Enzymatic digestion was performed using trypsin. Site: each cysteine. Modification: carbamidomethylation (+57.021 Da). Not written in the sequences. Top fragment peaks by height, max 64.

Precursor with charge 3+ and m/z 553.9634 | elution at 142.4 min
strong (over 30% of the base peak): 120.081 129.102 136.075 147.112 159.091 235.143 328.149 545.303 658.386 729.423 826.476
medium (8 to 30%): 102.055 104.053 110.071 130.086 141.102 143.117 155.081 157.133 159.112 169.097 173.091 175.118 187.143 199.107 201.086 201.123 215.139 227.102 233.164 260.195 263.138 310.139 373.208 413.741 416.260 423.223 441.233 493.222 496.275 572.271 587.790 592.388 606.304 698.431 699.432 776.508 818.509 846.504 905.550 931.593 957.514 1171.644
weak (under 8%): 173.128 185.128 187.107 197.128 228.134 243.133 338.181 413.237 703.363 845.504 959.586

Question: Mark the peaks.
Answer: y1 at 175.118 | y3 at 416.260 | y4 at 545.303 | y5 at 658.386 | y6 at 729.423 | y7 at 826.476 | y7++ at 413.741 | y8 at 957.514 | y10 at 1171.644 | b2 at 263.138 | b6 at 703.363 | b5-H2O at 572.271 | a2 at 235.143 | int PET-H2O at 310.139 | int PET at 328.149 | int PETL at 441.233 | imm. E at 102.055 | imm. M at 104.053 | imm. Y at 136.075

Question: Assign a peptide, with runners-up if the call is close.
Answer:
#1 YVPETLMPALEQLR (prob. 0.99)

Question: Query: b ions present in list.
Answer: b2 and b6.

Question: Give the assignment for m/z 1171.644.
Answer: m/z 1171.644 is labelled y10, which refers to the last 10 residues (TLMPALEQLR), charge 1+.

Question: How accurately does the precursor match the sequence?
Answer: The calculated m/z is 553.9640, so the error is -1.1 ppm.

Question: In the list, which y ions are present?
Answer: y1, y3, y4, y5, y6, y7, y8 and y10.